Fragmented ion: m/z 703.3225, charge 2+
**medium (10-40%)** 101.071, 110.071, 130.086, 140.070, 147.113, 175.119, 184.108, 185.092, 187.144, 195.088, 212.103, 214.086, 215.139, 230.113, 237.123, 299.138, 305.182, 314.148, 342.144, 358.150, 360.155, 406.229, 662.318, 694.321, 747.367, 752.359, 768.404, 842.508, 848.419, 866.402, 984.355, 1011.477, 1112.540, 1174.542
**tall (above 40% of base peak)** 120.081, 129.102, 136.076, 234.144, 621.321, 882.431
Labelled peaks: y1 at 147.113 | y2 at 234.144 | y3 at 305.182 | y4 at 406.229 | y6 at 621.321 | y8 at 882.431 | b2 at 230.113 | y1-H2O at 129.102 | y1-NH3 at 130.086 | y10-CH4SO at 1112.540 | b2-H2O at 212.103 | b3-NH3 at 360.155 | a1 at 101.071 | precursor-H2O++ at 694.321 | imm F at 120.081
Candidate peptides: {"QTFM(ox)NFSQTASK": "99%"}
Chemical formula: C60H92N16O21S
Mass error: -2.8 ppm
Share of listed intensity explained: 50%
Bonds covered: 7 of 11
Precursor neutral mass: 1404.630 Da

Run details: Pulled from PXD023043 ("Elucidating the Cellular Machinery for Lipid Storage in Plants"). Taxonomy: Nicotiana benthamiana. Leaf lysate GFP-Trap affinity capture, SDS elution, stacking-gel concentration, reduction/alkylation, in-gel trypsin digestion; nanoLC (EASY-nLC 1000, PepMap C18) MS/MS on Q Exactive. The proteins underwent trypsin digestion. Spectra were acquired on Q Exactive.